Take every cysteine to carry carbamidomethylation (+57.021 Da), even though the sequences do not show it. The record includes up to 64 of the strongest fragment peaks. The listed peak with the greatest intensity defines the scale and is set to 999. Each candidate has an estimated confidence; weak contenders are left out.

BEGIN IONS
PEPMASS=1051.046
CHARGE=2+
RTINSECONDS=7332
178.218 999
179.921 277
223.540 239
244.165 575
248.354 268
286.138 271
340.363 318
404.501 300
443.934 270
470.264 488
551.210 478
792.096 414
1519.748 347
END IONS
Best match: ADVIHGCLHSIMALLPEPK, 60%
Observed mass: 2100.077 Da
Interpreted peaks:
mz,ion
244.165,y2
470.264,y4
286.138,b3

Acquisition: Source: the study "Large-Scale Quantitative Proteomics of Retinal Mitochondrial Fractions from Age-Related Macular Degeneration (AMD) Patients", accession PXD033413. Organism(s): Homo sapiens. Recorded for this sample: material: retinal pigment epithelium, organelle-enriched fraction; clinical group: early AMD (Minnesota Grading System stage 2). The protein sample was treated with trypsin for digestion. The data come from Orbitrap Fusion Lumos.